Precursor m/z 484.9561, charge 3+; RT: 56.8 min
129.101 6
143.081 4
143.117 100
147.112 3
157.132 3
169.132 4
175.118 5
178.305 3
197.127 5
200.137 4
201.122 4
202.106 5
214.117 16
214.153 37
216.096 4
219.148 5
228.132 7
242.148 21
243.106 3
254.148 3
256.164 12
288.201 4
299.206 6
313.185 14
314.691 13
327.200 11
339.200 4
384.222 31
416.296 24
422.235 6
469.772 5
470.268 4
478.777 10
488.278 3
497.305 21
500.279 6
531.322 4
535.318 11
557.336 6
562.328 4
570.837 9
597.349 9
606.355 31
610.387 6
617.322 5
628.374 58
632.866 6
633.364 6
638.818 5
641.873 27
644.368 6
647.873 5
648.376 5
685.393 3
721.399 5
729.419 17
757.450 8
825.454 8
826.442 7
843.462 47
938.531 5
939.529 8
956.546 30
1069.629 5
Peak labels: 129.101: y1-H2O | 143.081: int(AA) | 143.117: a1 | 147.112: y1 | 200.137: y3-NH3^2 | 214.117: int(AAA) | 214.153: a2 | 216.096: int(NT) | 228.132: int(LN) | 242.148: b2 | 256.164: int(AAI) | 313.185: b3 | 314.691: y5^2 | 327.200: int(AAAI) | 384.222: b4 | 416.296: y3 | 422.235: y7^2 | 469.772: y8-H2O^2 | 470.268: y8-NH3^2 | 478.777: y8^2 | 497.305: b5 | 531.322: y4 | 535.318: y9^2 | 562.328: y10-NH3^2 | 570.837: y10^2 | 597.349: y11-H2O^2 | 606.355: y11^2 | 610.387: b6 | 628.374: y5 | 632.866: y12-H2O^2 | 633.364: y12-NH3^2 | 641.873: y12^2 | 729.419: y6 | 825.454: y7-H2O | 826.442: y7-NH3 | 843.462: y7 | 938.531: y8-H2O | 956.546: y8 | 1069.629: y9
Sequence: [Carbamidomethyl]-IAAAILNTPDLRK
Assignment confidence: 0.90
Modified residues: carbamidomethylation on the N-terminus; Monoisotopic mass: 1451.8460 Da; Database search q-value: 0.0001; Protein: Aspartate aminotransferase, mitochondrial (GOT2, P00505); Position in protein: 326-338; Taxon: Homo sapiens

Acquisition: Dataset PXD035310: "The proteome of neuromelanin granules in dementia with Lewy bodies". The sample comes from Homo sapiens. Enzyme: trypsin. Fragmentation was carried out by HCD, with Orbitrap Fusion Lumos as the instrument.